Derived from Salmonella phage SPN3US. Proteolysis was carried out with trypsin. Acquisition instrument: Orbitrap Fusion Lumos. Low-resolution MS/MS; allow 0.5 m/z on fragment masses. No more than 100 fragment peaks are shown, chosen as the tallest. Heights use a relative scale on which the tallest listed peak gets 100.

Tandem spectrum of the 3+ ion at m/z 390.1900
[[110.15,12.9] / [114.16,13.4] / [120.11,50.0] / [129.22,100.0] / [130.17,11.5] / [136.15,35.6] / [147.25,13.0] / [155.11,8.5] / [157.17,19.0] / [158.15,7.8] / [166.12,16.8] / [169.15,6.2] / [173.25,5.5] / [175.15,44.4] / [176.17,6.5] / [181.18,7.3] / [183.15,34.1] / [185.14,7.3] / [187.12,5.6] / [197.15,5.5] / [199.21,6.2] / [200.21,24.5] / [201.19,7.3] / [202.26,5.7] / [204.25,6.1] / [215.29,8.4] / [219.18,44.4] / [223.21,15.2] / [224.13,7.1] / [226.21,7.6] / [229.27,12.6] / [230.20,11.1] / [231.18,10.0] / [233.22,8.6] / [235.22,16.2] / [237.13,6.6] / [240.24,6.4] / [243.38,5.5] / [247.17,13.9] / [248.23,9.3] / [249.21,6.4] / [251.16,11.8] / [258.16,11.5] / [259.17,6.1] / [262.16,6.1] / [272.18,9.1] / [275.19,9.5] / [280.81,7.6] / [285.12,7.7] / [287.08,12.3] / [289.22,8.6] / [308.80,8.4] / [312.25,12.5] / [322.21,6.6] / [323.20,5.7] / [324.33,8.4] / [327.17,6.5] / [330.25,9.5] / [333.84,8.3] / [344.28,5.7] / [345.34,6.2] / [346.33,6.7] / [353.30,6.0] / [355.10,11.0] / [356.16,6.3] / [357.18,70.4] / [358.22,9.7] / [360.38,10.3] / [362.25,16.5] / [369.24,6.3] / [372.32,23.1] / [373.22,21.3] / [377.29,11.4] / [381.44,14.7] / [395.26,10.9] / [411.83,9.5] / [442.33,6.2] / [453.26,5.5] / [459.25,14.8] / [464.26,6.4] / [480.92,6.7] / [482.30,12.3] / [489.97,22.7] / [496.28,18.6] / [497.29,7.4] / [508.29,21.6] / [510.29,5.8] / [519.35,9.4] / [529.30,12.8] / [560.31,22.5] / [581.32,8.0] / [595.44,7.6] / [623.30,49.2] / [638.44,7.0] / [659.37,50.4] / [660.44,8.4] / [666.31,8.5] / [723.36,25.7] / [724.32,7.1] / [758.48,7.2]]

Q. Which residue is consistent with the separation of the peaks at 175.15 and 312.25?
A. The gap amounts to 137.10; the matching residue is histidine (H) at residue mass 137.06.

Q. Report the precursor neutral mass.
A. It comes to 1167.548 Da, via (m/z − 1.00728) × 3.

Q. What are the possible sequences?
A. AQFVYTM[+15.9949]HR (0.99)

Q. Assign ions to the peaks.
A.
110.15,imm. H
120.11,imm. F
136.15,imm. Y
157.17,y1-H2O
175.15,y1
183.15,b2-NH3
200.21,b2
280.81,y4²⁺
312.25,y2
362.25,y5²⁺
411.83,y6²⁺
459.25,y3
560.31,y4
723.36,y5
724.32,y5 M+1